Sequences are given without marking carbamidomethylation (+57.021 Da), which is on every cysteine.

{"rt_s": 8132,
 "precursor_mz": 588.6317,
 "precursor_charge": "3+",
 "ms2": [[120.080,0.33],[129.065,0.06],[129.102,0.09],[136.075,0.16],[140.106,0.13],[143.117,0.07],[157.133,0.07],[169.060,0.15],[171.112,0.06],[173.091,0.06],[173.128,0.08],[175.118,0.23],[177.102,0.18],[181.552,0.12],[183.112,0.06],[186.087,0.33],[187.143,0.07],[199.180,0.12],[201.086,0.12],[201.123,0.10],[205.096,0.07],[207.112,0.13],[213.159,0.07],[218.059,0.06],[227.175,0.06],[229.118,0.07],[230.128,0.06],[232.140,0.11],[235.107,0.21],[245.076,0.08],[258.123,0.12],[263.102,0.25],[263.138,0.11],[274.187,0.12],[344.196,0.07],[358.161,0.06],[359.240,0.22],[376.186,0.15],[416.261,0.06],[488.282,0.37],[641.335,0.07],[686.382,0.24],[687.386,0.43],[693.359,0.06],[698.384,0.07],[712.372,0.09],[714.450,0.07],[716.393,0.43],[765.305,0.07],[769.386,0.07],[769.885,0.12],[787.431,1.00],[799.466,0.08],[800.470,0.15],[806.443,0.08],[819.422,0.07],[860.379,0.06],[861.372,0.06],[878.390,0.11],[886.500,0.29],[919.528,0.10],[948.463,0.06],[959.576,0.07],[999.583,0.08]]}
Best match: GQFSTDELVAEVEK(+56.03)R, 90%
Modifications: propionylation on K14
Theoretical neutral mass: 1762.8737 Da
Error: -0.3 ppm
Share of listed intensity explained: 53%
Backbone bonds with an ion: 8 of 14
Precursor neutral mass: 1762.873 Da
Order taken from the database: G1-Q2, F3-E7, E11-V12
Annotated peaks:
- 120.08: immonium F
- 143.12: int(VA-CO)
- 169.06: b2-NH3
- 171.11: int(VA)
- 173.09: int(AE-CO)
- 175.12: y1
- 186.09: b2
- 201.09: int(AE)
- 201.12: int(EV-CO)
- 207.11: int(FS-CO)
- 213.16: int(LV)
- 229.12: int(EV)
- 235.11: int(FS)
- 245.08: int(DE)
- 358.16: int(DEL)
- 359.24: y2
- 488.28: y3
- 698.38: y5-H2O
- 716.39: y5
- 765.31: b7
- 787.43: y6
- 860.38: b8-H2O
- 878.39: b8
- 886.50: y7
- 999.58: y8

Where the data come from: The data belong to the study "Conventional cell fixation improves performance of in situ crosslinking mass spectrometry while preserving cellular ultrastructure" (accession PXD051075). Species listed for the study: Escherichia coli and Homo sapiens. Sample conditions: strain: A549; material: cells; treatment: 4% formaldehyde fixation; dose: 1 mM labeling reagent; time: 30 min labeling; medium: Ham's F-12K with 10% FBS. Proteins were cut into peptides with trypsin. Instrument and fragmentation method: Orbitrap Eclipse, HCD.